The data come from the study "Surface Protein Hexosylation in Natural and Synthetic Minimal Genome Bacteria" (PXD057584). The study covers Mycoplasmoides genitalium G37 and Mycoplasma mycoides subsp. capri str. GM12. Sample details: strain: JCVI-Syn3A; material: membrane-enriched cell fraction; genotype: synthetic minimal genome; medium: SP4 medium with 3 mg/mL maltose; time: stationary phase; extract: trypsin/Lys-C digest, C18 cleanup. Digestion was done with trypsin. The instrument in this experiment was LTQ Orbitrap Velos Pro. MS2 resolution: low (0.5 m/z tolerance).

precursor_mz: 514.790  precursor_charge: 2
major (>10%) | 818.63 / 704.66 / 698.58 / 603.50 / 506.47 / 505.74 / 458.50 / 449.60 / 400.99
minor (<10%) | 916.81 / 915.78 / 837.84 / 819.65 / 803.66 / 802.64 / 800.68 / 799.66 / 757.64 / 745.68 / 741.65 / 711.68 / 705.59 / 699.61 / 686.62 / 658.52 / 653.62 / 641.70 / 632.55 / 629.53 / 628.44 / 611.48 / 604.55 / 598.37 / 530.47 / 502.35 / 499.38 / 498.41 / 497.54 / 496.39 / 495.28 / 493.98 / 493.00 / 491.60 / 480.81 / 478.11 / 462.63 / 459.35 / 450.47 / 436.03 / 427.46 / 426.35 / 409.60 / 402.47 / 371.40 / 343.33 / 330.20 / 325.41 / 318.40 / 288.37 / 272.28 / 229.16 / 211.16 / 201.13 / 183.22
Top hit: LPNTSDIIR, probability 0.98
Modifications: none; Molecular formula: C44H77N13O15; Share of listed intensity explained: 64%; Cleavages seen: 5 of 8; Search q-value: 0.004; Order not shown by the fragments: S5-D6, I7-R9
Peak labels: [(603.50, "y5"), (704.66, "y6 +T"), (818.63, "y7 +N"), (915.78, "y8 +P"), (458.50, "y8++"), (211.16, "b2 +LP"), (426.35, "b4 +NT"), (628.44, "b6 +SD"), (499.38, "y4-NH3"), (400.99, "y7-H2O++"), (449.60, "y8-H2O++"), (496.39, "b5-NH3"), (505.74, "parent-H2O++"), (604.55, "y5 M+1"), (629.53, "b6 M+1"), (705.59, "y6 M+1"), (819.65, "y7 M+1"), (916.81, "y8 M+1")]